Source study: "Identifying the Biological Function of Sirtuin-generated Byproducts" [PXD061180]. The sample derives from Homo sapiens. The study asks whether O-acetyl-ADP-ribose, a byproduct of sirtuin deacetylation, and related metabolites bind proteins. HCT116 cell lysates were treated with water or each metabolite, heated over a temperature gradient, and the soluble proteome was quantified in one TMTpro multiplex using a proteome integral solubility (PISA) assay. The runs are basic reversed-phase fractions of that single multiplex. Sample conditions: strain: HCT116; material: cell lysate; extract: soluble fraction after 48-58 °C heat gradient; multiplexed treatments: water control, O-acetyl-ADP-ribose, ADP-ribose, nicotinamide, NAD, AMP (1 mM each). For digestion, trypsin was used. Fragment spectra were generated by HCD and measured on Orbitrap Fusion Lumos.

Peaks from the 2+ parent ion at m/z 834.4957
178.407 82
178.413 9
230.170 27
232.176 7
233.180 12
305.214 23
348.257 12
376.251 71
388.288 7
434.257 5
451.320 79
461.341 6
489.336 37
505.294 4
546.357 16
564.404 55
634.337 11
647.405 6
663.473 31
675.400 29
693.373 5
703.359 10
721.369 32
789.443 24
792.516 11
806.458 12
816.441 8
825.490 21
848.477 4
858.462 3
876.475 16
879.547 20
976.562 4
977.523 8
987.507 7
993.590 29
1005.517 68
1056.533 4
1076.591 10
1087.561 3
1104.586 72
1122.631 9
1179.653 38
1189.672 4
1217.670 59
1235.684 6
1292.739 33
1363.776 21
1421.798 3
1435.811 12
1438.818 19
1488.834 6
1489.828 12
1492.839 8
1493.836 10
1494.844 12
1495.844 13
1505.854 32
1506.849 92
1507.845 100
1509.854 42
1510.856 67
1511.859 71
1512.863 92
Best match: [TMTpro]-ALGENSEVLK[TMTpro] (0.99)
Elemental formula: C61[13C]14H128N14[15N]4O23; Calculated mass: 1666.9751 Da; Share of listed intensity explained: 49%; Cleavages seen: 9 of 9; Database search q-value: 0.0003; Organism: Homo sapiens; Cleavage: one end was not made by the enzyme; Residues the ladder does not order: none
Peaks accounted for: 305.214 [whole tag], 348.257 [a1], 376.251 [b1], 451.320 [y1], 461.341 [a2], 489.336 [b2], 546.357 [b3], 564.404 [y2], 647.405 [a4], 663.473 [y3], 675.400 [b4], 789.443 [b5], 792.516 [y4], 825.490 [parent-H2O++], 848.477 [a6], 858.462 [b6-H2O], 876.475 [b6], 879.547 [y5], 976.562 [y6-NH3], 977.523 [a7], 987.507 [b7-H2O], 993.590 [y6], 1005.517 [b7], 1076.591 [a8], 1087.561 [b8-NH3], 1104.586 [b8], 1122.631 [y7], 1179.653 [y8], 1189.672 [a9], 1217.670 [b9], 1292.739 [y9]